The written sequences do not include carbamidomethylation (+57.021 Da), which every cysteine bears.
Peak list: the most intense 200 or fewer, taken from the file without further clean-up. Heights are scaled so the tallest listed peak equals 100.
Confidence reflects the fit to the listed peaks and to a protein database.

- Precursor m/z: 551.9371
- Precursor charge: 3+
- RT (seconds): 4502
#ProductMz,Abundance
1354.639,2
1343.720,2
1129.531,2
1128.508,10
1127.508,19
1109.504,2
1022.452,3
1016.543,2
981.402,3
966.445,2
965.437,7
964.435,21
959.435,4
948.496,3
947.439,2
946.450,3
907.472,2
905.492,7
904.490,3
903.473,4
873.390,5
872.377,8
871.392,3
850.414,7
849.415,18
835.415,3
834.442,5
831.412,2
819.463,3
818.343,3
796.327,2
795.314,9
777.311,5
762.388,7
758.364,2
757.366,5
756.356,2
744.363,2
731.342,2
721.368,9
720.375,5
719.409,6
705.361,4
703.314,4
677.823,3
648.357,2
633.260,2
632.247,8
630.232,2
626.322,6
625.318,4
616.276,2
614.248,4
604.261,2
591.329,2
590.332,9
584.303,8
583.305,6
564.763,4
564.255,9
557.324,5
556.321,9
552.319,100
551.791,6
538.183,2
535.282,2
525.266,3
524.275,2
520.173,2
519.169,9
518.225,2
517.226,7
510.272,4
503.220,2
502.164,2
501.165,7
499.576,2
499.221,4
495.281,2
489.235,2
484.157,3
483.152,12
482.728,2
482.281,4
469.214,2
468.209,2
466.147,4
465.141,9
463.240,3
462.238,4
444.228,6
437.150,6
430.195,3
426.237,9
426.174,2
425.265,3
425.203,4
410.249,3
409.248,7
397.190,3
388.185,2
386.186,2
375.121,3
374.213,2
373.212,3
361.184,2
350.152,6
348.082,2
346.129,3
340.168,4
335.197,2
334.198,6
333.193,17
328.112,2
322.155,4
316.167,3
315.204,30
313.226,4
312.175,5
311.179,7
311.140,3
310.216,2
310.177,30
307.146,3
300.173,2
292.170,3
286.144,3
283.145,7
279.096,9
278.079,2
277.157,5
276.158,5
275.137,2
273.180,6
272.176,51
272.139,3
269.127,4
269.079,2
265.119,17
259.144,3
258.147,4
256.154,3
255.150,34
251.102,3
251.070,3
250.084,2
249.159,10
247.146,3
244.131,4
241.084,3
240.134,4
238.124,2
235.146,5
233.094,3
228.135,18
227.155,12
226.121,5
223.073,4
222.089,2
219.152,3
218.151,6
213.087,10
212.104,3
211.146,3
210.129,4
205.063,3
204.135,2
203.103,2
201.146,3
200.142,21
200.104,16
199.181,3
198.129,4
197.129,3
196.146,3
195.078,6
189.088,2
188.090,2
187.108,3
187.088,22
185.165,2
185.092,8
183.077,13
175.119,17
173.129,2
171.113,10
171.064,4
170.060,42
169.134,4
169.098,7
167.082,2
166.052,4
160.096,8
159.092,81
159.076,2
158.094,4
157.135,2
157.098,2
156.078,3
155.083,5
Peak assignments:
159.092 → Imm-W
272.176 → a2
964.435 → y8
1127.508 → y9
849.415 → y7
228.135 → internal IGG
333.193 → y2
1128.508 → y9 isotope
590.332 → y4
564.255 → y9++
160.096 → Imm-W isotope
965.437 → y8 isotope
850.414 → y7 isotope
762.388 → y6
444.228 → y3-H2O
273.180 → a2 isotope
334.198 → y2 isotope
462.238 → y3
705.361 → y5
425.203 → y7++
430.195 → internal GDKE
316.167 → y2-NH3
677.823 → y12++
463.240 → y3 isotope
300.173 → b2
1109.504 → y9-H2O
388.185 → internal SGDK
966.445 → y8 2nd isotope
831.412 → y7-H2O
482.728 → y8++
1354.639 → y12
744.363 → y6-H2O
Matches: {"WIGGIYDSGDKEWK": "confident"}
Modified residues: none | Theoretical neutral mass: 1652.7835 Da | Share of listed intensity explained: 26% | Observed mass: 1652.789 Da | Residues whose order the peaks leave open: W1-I2, G3-I5, W13-K14
Apparently also in the isolation window: AQWYLQPAK (2+, m/z 552.80): b2 200.104, y2 218.151, y3 315.204, b3 386.186, y6 719.409, y7 905.492

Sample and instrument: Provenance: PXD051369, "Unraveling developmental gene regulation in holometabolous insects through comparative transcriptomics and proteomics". The biological material was derived from Bombyx mori. Digestion: trypsin. Instrument used: Orbitrap Exploris 480. Fragmentation used: HCD.